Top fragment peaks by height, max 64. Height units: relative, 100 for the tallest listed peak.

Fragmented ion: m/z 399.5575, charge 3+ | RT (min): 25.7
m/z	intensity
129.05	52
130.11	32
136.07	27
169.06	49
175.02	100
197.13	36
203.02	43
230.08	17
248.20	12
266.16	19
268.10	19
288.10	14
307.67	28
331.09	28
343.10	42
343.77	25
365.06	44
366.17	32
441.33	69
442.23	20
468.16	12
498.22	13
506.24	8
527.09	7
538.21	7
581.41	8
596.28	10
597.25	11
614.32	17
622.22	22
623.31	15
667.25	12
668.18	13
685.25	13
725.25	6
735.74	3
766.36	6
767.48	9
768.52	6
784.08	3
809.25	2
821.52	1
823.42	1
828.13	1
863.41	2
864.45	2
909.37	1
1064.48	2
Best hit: MALPVAPADRR (very high)
Modified residues: none
Formula: C51H89N17O14S
Theoretical neutral mass: 1195.6496 Da
Precursor error: +0.9 ppm
Matched intensity: 44%
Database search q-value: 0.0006
Protein: Eukaryotic translation initiation factor 4E type 3-B (eif4e3-b, Q6NU27)
Order not fixed by the main ion series: M1-A2, P4-V5, P7-D9
Marked peaks:
175.02  y1
331.09  y2
614.32  y5
307.67  y5++
685.25  y6
343.10  y6++
441.33  y8++
498.22  y9++
203.02  b2
596.28  y5-H2O
597.25  y5-NH3
667.25  y6-H2O
766.36  y7-H2O
863.41  y8-H2O
288.10  a3

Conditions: The analysed material came from Xenopus laevis. Streptavidin beads carrying biotinylated H3.3 tail peptides incubated with interphase or mitotic egg extracts, washed, on-bead trypsin/LysC digestion, C18 StageTip desalting; RSLCnano nanoLC coupled to an Orbitrap Fusion Tribrid; Sequest HF search (Proteome Discoverer). The sample: material: egg extract; extract: biotinylated H3.3 N-terminal tail peptide pull-down, streptavidin beads. enzyme=trypsin. Fragmentation was done with HCD. MS2 resolution: low (0.5 m/z tolerance).